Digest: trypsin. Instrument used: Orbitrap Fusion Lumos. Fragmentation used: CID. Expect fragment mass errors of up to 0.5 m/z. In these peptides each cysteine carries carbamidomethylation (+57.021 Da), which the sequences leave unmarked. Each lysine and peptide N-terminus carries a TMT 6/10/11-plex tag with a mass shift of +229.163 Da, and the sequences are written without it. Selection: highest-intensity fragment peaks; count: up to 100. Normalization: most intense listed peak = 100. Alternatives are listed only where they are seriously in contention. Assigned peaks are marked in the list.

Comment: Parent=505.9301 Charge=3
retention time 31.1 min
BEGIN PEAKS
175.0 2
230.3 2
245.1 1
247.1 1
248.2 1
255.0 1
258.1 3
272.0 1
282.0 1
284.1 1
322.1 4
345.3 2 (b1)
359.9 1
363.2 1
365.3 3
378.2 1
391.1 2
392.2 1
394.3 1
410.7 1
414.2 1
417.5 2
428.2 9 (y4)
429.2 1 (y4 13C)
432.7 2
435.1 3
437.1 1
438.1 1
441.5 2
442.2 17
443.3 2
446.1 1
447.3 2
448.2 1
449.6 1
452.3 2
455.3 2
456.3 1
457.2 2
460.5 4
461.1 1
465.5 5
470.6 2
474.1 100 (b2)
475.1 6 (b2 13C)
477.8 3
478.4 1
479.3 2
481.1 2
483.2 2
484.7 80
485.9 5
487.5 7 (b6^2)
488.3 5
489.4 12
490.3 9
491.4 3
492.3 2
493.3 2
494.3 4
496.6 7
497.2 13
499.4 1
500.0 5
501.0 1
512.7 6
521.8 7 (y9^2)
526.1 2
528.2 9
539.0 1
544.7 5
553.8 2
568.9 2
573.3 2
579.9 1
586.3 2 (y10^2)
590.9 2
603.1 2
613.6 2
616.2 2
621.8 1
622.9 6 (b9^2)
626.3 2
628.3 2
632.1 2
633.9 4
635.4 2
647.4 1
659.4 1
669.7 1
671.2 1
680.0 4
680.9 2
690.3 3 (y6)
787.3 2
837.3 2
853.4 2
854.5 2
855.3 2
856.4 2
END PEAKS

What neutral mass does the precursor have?
In daltons, 1514.768, from (m/z − 1.00728) × 3.

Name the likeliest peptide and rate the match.
DEVRPM[+15.9949]DGVPR (very high, 99%)

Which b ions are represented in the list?
b1, b2, b6 and b9.

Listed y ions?
y4, y6, y9 and y10.